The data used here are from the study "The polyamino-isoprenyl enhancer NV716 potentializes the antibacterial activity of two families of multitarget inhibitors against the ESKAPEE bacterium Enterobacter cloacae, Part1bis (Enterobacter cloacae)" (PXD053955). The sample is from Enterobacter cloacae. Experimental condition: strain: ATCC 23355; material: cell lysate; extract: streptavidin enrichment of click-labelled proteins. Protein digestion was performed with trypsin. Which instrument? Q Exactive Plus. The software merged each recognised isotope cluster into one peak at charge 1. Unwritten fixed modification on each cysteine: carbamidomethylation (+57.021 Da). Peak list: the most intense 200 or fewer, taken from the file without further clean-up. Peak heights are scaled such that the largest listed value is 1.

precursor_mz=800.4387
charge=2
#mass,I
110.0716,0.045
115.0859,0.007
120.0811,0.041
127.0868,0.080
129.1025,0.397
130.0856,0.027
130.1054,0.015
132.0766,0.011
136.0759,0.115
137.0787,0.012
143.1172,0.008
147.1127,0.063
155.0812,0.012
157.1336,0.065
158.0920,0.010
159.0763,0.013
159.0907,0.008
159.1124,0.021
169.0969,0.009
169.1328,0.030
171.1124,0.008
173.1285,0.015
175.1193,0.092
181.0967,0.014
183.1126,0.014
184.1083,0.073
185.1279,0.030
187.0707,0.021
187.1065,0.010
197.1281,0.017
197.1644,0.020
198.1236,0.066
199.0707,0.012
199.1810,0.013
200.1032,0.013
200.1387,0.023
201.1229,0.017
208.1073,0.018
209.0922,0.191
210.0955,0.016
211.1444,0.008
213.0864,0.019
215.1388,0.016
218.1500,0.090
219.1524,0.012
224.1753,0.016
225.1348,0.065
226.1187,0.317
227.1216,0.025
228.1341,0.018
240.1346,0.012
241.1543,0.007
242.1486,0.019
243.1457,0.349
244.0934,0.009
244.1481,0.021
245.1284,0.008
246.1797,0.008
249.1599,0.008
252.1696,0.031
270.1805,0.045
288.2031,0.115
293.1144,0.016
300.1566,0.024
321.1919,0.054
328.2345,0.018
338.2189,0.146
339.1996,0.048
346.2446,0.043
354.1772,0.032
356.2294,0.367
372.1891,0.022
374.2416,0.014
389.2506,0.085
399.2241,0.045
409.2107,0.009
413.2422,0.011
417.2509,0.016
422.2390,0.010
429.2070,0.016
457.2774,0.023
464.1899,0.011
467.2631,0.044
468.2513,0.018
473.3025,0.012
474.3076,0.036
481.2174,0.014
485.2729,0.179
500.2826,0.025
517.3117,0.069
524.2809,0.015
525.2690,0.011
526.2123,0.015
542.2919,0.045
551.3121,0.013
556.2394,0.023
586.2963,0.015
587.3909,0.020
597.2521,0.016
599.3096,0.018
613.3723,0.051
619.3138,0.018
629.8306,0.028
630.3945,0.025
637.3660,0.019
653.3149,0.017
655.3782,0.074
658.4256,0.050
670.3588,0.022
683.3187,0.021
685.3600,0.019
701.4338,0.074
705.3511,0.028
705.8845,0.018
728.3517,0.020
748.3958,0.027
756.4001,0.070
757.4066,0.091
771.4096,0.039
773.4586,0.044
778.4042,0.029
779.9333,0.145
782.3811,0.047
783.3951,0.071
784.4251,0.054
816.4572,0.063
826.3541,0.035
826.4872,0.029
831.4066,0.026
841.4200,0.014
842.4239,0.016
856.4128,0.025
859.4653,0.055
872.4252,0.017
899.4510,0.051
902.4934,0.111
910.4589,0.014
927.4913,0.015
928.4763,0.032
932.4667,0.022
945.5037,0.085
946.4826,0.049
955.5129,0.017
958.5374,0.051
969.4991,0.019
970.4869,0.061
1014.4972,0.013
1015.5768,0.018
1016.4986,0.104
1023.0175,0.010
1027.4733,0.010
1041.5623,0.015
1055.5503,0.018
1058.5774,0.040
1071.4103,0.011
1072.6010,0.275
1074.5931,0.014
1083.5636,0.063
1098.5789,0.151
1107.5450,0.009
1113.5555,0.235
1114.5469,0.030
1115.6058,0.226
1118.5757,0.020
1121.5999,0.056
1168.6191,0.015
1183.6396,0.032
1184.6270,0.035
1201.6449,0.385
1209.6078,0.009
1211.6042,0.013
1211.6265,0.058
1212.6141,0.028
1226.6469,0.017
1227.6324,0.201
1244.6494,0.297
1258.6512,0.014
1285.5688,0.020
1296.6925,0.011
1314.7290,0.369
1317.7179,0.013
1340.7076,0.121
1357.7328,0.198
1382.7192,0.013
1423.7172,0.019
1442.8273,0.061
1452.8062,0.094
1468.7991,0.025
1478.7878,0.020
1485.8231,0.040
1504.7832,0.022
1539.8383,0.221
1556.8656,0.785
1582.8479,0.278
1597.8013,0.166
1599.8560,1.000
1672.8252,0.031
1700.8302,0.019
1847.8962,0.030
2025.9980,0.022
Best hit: NKLEGLEDALQK(carb)AK
Posterior probability: 0.90
Lower-ranked matches: nothing close
Formula: C68H118N20O24; Calculated monoisotopic mass: 1598.8628 Da; Precursor mass error: +0.0 ppm; Intensity explained: 38%; Bond coverage: 13 of 13; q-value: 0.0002; Precursor neutral mass: 1598.863 Da; Order taken from the database: none
Labelled peaks: 129.10 is y1-H2O | 130.09 is y1-NH3 | 130.11 is y1-H2O M+1 | 147.11 is y1 | 200.14 is y2-H2O | 201.12 is y2-NH3 | 218.15 is y2 | 219.15 is y2 M+1 | 225.13 is b2-H2O | 226.12 is b2-NH3 | 227.12 is b2-NH3 M+1 | 243.15 is b2 | 244.15 is b2 M+1 | 300.16 is int LEG | 328.23 is a3 | 338.22 is b3-H2O | 339.20 is b3-NH3 | 356.23 is b3 | 389.25 is y3 | 413.24 is int LEGL | 457.28 is a4 | 467.26 is b4-H2O | 468.25 is b4-NH3 | 485.27 is b4 | 500.28 is y4-NH3 | 517.31 is y4 | 524.28 is b5-H2O | 525.27 is b5-NH3 | 542.29 is b5 | 613.37 is y5-NH3 | 630.39 is y5 | 637.37 is b6-H2O | 655.38 is b6 | 670.36 is y12-H2O(2+) | 701.43 is y6 | 784.43 is b7 | 816.46 is y7 | 899.45 is b8 | 927.49 is y8-H2O | 928.48 is y8-NH3 | 945.50 is y8 | 970.49 is b9 | 1041.56 is y9-NH3 | 1058.58 is y9 | 1083.56 is b10 | 1098.58 is y10-NH3 | 1115.61 is y10 | 1183.64 is a11 | 1211.63 is b11 | 1226.65 is y11-H2O | 1227.63 is y11-NH3 | 1244.65 is y11 | 1340.71 is y12-NH3 | 1357.73 is y12 | 1382.72 is b12 | 1468.80 is y13-NH3 | 1485.82 is y13